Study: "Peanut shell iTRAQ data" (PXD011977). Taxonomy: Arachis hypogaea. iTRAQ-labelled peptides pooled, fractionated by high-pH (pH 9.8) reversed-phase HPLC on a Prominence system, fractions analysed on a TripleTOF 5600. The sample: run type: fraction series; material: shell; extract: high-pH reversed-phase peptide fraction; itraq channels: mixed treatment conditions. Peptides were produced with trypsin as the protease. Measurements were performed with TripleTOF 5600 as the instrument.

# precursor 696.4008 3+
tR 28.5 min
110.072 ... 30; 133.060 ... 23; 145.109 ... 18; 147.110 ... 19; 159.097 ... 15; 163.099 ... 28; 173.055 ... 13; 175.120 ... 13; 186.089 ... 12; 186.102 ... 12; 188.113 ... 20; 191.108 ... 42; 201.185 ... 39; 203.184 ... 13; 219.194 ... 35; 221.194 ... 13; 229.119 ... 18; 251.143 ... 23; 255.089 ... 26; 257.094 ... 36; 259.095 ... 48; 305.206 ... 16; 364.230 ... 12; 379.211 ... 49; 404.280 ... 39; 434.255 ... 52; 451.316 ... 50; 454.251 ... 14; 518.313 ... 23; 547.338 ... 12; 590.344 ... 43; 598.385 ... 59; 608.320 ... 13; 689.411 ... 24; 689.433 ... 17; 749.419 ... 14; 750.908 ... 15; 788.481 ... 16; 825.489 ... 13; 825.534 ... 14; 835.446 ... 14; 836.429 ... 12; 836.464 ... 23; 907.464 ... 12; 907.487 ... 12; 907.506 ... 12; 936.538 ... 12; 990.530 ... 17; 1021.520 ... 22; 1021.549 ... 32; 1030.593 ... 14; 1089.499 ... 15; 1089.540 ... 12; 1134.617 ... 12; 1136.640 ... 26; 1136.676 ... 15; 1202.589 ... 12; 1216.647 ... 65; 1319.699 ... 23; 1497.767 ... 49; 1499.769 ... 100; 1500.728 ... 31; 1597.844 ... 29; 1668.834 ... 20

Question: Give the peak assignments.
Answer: 451.316 y1 +K[iTRAQ8plex] | 598.385 y2 +F | 404.280 b1 +[iTRAQ8plex]-V | 907.487 b6 | 1134.617 b8 +NL | 1319.699 b10 +QG | 936.538 y6-NH3

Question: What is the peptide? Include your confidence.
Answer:
1. [iTRAQ8plex]-VNFGNANLQGAVFK[iTRAQ8plex] (0.99)

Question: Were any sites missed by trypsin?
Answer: None present.

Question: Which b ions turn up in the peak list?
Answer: b1, b6, b8 and b10.